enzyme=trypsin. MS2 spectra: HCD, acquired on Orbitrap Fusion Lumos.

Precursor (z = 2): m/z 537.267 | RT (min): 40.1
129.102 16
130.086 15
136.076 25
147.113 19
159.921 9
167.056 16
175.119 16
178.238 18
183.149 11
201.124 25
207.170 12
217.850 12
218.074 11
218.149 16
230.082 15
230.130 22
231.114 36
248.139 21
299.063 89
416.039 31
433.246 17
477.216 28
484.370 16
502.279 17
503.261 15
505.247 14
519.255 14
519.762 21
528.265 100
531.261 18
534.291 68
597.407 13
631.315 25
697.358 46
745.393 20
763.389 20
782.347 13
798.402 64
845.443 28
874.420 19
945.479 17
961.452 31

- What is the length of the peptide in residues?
  The peptide has 9 residues.

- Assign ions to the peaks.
  y1-H2O = 129.102 | y1-NH3 = 130.086 | Imm-Y = 136.076 | y1 = 147.113 | y2-NH3 = 201.124 | y2 = 218.149 | a2 = 248.139 | y4 = 433.246 | parent-H2O++ = 528.265 | y5 = 534.291 | y6 = 697.358 | y7 = 798.402 | y8 = 945.479

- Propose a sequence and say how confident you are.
  QFTYTNTAK
Assignment confidence: 0.99

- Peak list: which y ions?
  y1, y2, y4, y5, y6, y7 and y8.